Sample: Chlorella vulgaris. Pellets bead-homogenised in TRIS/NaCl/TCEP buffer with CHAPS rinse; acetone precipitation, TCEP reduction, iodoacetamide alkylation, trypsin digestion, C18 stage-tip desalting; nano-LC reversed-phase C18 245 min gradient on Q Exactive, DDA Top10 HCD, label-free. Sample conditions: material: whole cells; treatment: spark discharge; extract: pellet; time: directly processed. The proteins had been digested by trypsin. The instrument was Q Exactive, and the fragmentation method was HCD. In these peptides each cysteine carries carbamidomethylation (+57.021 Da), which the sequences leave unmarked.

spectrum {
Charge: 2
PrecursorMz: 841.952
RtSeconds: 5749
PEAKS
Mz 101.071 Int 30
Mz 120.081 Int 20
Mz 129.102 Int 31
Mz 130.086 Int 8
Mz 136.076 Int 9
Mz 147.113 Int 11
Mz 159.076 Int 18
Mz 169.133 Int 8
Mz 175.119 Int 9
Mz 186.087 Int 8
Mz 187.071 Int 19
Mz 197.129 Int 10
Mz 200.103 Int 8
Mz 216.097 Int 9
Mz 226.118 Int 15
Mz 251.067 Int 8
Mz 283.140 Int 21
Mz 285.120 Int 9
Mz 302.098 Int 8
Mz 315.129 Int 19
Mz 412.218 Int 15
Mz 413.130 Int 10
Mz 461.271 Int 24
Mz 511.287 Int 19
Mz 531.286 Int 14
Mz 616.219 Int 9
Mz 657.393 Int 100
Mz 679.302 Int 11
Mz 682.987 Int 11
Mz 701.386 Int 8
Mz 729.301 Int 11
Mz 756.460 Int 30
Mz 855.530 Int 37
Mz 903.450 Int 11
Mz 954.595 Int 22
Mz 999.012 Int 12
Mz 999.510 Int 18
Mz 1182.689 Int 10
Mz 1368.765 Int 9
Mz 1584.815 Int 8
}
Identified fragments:
101.07	imm. Q
129.10	y1-H2O
130.09	y1-NH3
147.11	y1
159.08	a2
169.13	int. VP-CO
186.09	int. QG
187.07	b2
197.13	int. VP
200.10	int. AQ
216.10	int. SQ
302.10	int. GED
315.13	b3
412.22	int. PVSQ
461.27	y4
511.29	int. PVSQV
616.22	b6
657.39	y6
729.30	b7
756.46	y7
855.53	y8
954.60	y9
1368.77	y13
Peptide call: DAQGEDLVVVPVSQVK [very strong]
Theoretical neutral mass: 1681.8887 Da
Bonds covered: 9 of 15
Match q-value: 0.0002
From protein: Uncharacterized protein (D9Q98_008971, A0A9D4TGY1)
Organism: Chlorella vulgaris